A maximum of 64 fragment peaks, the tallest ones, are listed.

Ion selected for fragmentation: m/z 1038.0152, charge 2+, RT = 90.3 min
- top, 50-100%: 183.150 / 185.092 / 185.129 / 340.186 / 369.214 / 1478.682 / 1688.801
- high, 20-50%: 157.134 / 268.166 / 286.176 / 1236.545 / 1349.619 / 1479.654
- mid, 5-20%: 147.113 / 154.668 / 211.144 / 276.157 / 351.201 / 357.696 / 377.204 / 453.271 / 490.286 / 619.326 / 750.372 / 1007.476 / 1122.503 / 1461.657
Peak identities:
y1	147.11
a2	157.13
int PI-28	183.15
b2	185.13
int PI	211.14
b3-18	268.17
y2	276.16
b3	286.18
int PIE	340.19
b4-18	369.21
y3	377.20
int PIEL	453.27
y4	490.29
y5	619.33
y6	750.37
y8	1007.48
y9	1122.50
y10	1236.55
y11	1349.62
y12-17	1461.66
y12	1478.68
y14	1688.80
Candidates:
* IATTPIELNDEQMELTEK (near certain)
Mods: none | Monoisotopic mass: 2074.0140 Da | Error: +0.9 ppm | Intensity explained: 86% | Cleavages seen: 14 of 17 | Organism: Helicobacter pylori | Precursor neutral mass: 2074.016 Da | Stretches of unproven order: I1-A2, P5-I6, E11-Q12

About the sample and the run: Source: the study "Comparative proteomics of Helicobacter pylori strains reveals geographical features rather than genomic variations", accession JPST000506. Recorded for this sample: organism: Helicobacter pylori. The proteins were cleaved with trypsin.